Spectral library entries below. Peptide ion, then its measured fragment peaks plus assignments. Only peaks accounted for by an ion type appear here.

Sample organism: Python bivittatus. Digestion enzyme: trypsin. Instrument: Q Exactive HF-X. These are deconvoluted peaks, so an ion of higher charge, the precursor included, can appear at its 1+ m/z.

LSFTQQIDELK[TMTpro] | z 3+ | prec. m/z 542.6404
120.081	21	imm F
173.128	5	a2
183.113	2	b2-H2O
201.123	8	b2
207.113	3	SF-CO internal
212.103	2	TQ-H2O internal
214.155	3	QI-CO internal
217.082	6	DE-CO internal
221.128	3	FT-CO internal
226.163	1	y1 2+
229.118	6	ID internal
230.114	8	TQ internal
231.112	2	FT-H2O internal
235.108	3	SF internal
242.150	2	QI internal
245.077	13	DE internal
249.123	4	FT internal
257.124	5	QQ internal
282.706	3	y2 2+
305.214	7	tag ion
318.145	4	SFT-H2O internal
330.181	6	b3-H2O
336.155	3	SFT internal
357.177	2	QID internal
358.172	8	TQQ internal
377.182	3	FTQ internal
431.229	5	b4-H2O
449.240	5	b4
451.320	100	y1
464.213	2	SFTQ internal
486.222	2	QIDE internal
505.241	2	FTQQ internal
559.288	4	b5-H2O
564.404	26	y2
577.298	4	b5
675.436	5	y3-H2O
687.346	4	b6-H2O
688.327	1	b6-NH3
693.447	10	y3
705.357	6	b6
790.459	2	y4-H2O
800.433	1	b7-H2O
808.474	16	y4
818.443	1	b7
921.559	2	y5
933.467	1	b8
Est. probability: 0.99

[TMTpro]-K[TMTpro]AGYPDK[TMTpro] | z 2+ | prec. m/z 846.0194
305.214	31	tag ion
451.320	78	y1
663.400	100	y3
709.521	10	a1
737.517	67	b1
808.554	32	b2
865.575	25	b3
883.485	9	y5
954.522	13	y6
1000.644	44	a4
1028.639	100	b4
1240.719	16	b6
Est. probability: 0.95

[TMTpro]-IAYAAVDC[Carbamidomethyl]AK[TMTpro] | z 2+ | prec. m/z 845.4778
136.076	5	imm Y
305.214	25	tag ion
306.146	1	AYA internal
390.304	19	a1
418.299	49	b1
451.320	32	y1
461.341	2	a2
489.336	25	b2
522.357	8	y2
624.404	5	a3
652.399	18	b3
682.388	25	y3
695.444	1	a4
723.436	20	b4
766.480	1	a5
794.474	20	b5
797.415	19	y4
865.548	1	a6
893.542	12	b6
896.485	10	y5
967.520	12	y6
1008.569	17	b7
1038.559	14	y7
1140.610	2	a8
1168.602	4	b8
1201.624	8	y8
1239.645	6	b9
1272.658	17	y9
1689.956	100	p
Est. probability: 0.99